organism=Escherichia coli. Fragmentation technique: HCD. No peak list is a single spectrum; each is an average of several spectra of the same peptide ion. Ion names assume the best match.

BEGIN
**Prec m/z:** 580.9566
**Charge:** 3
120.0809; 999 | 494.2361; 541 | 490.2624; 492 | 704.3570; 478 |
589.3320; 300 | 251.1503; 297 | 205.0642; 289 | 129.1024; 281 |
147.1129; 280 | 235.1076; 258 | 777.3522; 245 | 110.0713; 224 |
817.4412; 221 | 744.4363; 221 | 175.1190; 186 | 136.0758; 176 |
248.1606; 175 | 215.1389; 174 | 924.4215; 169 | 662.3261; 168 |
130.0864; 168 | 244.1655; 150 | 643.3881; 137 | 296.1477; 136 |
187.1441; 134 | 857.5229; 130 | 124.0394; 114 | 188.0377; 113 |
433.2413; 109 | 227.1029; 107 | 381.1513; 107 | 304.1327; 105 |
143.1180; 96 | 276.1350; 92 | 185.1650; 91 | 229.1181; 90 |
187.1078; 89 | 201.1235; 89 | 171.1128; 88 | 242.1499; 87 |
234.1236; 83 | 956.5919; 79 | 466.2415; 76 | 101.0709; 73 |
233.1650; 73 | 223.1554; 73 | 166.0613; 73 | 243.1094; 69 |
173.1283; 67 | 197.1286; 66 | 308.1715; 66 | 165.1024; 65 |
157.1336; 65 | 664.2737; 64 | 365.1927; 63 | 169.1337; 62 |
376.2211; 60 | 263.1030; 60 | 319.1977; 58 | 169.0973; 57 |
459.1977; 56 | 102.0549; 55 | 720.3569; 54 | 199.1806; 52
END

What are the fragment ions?
147.1129 -> y1 +K | 248.1606 -> y2 +T | 319.1977 -> y3 +A | 376.2211 -> y4 +G | 433.2413 -> y5 +G | 490.2624 -> y6 +G | 589.3320 -> y7 +V | 704.3570 -> y8 +D | 817.4412 -> y9 +L | 251.1503 -> b2 +LH | 308.1715 -> b3 +G | 365.1927 -> b4 +G | 494.2361 -> b5 +E | 296.1477 -> b6 2+ +P | 662.3261 -> b7 +A | 777.3522 -> b8 +N[+0.9840] | 924.4215 -> b9 +F | 129.1024 -> y1-H2O | 130.0864 -> y1-NH3 | 223.1554 -> a2 | 466.2415 -> a5 | 169.0973 -> int PA | 201.1235 -> int LD-CO | 227.1029 -> int EP | 229.1181 -> int LD | 235.1076 -> int N[+0.9840]F-CO | 243.1094 -> int GGGA | 263.1030 -> int N[+0.9840]F | 381.1513 -> int HGGE | 102.0549 -> imm(E) | 110.0713 -> imm(H) | 120.0809 -> imm(F)

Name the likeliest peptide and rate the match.
LHGGEPAN[+0.9840]FLDVGGGATK
Certainty: 99%
Competing matches: nothing close

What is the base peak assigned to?
At m/z 120.0809: imm(F), corresponding to the immonium ion of phenylalanine.

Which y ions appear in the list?
y1, y2, y3, y4, y5, y6, y7, y8 and y9.

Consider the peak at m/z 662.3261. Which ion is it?
Assignment for m/z 662.3261: b7, i.e. the first 7 residues (LHGGEPA), charge 1+.

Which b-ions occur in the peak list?
b2, b3, b4, b5, b6, b7, b8 and b9.